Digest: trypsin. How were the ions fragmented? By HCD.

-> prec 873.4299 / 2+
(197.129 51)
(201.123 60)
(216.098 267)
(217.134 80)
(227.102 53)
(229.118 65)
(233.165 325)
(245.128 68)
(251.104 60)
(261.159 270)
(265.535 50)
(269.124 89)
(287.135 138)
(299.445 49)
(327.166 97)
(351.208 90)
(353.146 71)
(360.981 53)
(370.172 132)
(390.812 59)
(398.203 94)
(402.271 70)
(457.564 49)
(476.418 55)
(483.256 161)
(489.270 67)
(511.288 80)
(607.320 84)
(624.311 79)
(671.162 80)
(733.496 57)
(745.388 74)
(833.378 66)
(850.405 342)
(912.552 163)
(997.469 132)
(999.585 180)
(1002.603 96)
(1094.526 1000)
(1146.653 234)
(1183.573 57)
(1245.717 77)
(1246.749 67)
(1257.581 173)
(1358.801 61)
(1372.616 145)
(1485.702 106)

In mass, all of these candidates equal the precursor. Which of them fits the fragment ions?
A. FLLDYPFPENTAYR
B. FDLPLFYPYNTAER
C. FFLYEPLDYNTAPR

Option A.

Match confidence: high, 99%
Assignments:
* 1094.53 = y9+
* 850.41 = y7+
* 233.17 = a2+
* 261.16 = b2+
* 1257.58 = y10+
* 1372.62 = y11+
* 997.47 = y8+
* 1485.70 = y12+
* 217.13 = internal PF-CO
* 624.31 = y5+
* 245.13 = internal PF
* 489.27 = b4+
* 833.38 = y7-NH3+
* 229.12 = internal LD
* 201.12 = internal LD-CO
* 227.10 = internal PE
Probably mixed in: TNATLVFSPTQALLAAK (2+), giving b2+ 216.10, b3+ 287.14, y4+ 402.27, y9+ 912.55, y10+ 999.59, y11+ 1146.65, y12+ 1245.72, y13+ 1358.80